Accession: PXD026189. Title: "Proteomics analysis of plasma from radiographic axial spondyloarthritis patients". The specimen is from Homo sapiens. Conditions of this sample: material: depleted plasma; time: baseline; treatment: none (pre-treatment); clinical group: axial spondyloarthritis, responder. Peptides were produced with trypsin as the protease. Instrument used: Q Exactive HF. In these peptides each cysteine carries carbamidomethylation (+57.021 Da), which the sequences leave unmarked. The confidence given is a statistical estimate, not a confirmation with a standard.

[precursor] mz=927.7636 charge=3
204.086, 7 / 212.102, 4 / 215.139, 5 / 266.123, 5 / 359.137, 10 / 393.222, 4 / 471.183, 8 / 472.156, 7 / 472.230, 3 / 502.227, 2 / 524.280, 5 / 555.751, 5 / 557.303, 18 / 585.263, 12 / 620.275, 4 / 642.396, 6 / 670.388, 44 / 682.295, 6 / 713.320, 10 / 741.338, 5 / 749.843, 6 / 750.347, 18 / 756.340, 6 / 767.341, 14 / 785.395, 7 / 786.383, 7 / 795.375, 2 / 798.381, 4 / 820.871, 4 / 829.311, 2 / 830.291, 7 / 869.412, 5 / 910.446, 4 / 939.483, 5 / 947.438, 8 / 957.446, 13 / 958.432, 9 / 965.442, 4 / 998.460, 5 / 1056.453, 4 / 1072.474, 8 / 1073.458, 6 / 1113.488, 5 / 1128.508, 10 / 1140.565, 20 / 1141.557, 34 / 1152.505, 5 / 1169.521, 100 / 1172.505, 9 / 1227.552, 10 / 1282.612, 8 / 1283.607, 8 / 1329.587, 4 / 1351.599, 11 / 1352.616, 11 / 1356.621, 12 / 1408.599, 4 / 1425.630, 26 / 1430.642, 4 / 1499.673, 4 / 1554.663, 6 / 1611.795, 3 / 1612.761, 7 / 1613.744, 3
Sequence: GRTLEIPGN[Deamidated]SDPNM[Oxidation]IPDGDFNSYVR
ID confidence: likely, 80%
Other candidates: GRTLEIPGN[Deamidated]SDP[Oxidation]NMIPDGDFNSYVR, long shot, 5%; anything else, long shot, 15%
The peaks do not settle the modification site.
Neutral mass: 2780.269 Da
Peak annotations (best match): {"y4": 524.280, "y6": 785.395, "y8": 957.446, "y9": 1072.474, "y10": 1169.521, "y10++": 585.263, "y11": 1282.612, "y14++": 820.871, "y19++": 1056.453, "b5": 557.303, "b6": 670.388, "b9": 939.483, "b11": 1141.557, "b14": 1499.673, "b14++": 750.347, "b15": 1612.761, "y10-NH3": 1152.505, "b14-H2O++": 741.338, "b15-NH3++": 798.381, "a6": 642.396, "internal-PN": 212.102, "internal-TL": 215.139, "internal-PNM[Oxidation]": 359.137, "y11 13C": 1283.607}